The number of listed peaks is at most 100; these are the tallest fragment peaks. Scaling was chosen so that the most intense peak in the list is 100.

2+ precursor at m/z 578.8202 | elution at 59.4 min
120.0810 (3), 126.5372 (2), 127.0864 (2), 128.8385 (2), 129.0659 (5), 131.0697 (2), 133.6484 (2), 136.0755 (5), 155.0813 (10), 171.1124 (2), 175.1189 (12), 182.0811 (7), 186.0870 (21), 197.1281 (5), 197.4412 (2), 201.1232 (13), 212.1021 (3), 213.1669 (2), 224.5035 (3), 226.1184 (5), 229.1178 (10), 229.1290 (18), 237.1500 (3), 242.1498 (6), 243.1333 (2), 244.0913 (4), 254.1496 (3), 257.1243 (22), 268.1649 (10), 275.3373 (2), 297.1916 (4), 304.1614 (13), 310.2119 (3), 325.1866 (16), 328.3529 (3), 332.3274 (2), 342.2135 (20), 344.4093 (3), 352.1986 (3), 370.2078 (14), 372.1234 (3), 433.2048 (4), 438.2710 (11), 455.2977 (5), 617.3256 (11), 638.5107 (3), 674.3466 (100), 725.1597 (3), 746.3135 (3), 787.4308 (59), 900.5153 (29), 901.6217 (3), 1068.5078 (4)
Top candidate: GAGALLGAIEER
Probability correct: 99%
Modifications: none; Molecular formula: C49H85N15O17; Calculated mass: 1155.6248 Da; Mass error: +0.9 ppm; Backbone bonds with an ion: 9 of 11; Protein's organism: Candidatus Thiodictyon; Precursor neutral mass: 1155.626 Da
Fragment assignments: 129.0659 = b2; 171.1124 = int LG; 175.1189 = y1; 186.0870 = b3; 229.1290 = a4; 242.1498 = int GAL; 243.1333 = int IE; 257.1243 = b4; 304.1614 = y2; 342.2135 = a5; 352.1986 = b5-H2O; 370.2078 = b5; 433.2048 = y3; 617.3256 = y5; 674.3466 = y6; 787.4308 = y7; 900.5153 = y8

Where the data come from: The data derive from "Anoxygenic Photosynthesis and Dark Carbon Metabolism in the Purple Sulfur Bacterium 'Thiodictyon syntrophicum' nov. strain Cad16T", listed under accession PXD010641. Sample species: Candidatus Thiodictyon syntrophicum str. Cad16. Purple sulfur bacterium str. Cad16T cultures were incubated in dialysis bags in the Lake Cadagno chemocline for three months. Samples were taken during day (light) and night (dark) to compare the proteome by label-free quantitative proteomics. Experimental condition: strain: Cad16T; genome: GCA_002813775.1; material: cells from in situ dialysis bag culture; medium: autotrophic Pfennig's medium II; setting: Lake Cadagno chemocline, in situ. The digesting enzyme was trypsin. Fragmentation by HCD; spectra measured on Q Exactive.